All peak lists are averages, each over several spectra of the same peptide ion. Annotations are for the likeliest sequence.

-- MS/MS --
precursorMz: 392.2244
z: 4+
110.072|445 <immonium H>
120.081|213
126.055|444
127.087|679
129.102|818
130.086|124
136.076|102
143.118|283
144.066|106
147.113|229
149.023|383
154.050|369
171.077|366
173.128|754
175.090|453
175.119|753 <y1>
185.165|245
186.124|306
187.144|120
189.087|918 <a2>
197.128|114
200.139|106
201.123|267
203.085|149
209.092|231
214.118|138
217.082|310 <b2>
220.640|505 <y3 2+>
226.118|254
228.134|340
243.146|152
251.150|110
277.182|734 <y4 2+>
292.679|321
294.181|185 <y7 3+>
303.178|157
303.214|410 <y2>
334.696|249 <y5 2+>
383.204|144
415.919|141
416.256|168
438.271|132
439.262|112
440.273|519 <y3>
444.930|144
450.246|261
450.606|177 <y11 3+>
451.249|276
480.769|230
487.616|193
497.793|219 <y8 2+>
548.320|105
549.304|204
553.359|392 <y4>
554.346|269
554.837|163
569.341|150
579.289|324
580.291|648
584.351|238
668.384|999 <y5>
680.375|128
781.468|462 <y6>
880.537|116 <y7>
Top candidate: SENKLNVIDLHKR (0.99)
Modified residues: none
Chemical formula: C67H116N22O21
Order taken from the database: S1-E2, N3-L5

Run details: The sample analysed here came from Escherichia coli. Fragmentation was done with HCD.